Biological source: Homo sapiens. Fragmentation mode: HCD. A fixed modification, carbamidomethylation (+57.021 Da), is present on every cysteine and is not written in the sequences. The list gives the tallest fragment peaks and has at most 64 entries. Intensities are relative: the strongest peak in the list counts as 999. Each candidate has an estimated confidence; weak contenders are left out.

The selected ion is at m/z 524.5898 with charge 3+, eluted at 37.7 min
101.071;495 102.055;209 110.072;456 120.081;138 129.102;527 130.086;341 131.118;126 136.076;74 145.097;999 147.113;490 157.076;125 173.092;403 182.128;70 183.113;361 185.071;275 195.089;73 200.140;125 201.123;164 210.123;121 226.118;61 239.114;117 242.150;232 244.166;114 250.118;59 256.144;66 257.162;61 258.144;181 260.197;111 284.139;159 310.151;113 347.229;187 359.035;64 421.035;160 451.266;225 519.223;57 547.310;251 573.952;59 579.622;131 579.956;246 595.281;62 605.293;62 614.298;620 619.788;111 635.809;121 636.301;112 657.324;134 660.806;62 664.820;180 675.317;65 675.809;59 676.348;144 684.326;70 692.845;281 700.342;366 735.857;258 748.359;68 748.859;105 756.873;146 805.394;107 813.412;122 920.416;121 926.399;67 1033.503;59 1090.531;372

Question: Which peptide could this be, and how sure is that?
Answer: TAATHGLDEEAESLK
Match probability: 0.99
Other candidates: none in contention

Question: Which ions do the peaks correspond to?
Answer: 102.055 imm. E | 110.072 imm. H | 129.102 y1-18 | 130.086 y1-17 | 145.097 a2 | 147.113 y1 | 173.092 b2 | 183.113 int. SL-18 | 195.089 int. HG | 201.123 int. SL | 226.118 b3-18 | 239.114 int. TH | 260.197 y2 | 310.151 int. ATH | 347.229 y3 | 547.310 y5 | 605.293 y11-18(2+) | 614.298 y11(2+) | 664.820 y12(2+) | 676.348 y6 | 700.342 y13(2+) | 735.857 y14(2+) | 805.394 y7 | 920.416 y8 | 1033.503 y9 | 1090.531 y10

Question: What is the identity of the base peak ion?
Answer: Ion a2 is the peak at m/z 145.097: the first 2 residues (TA), charge 1+, minus CO.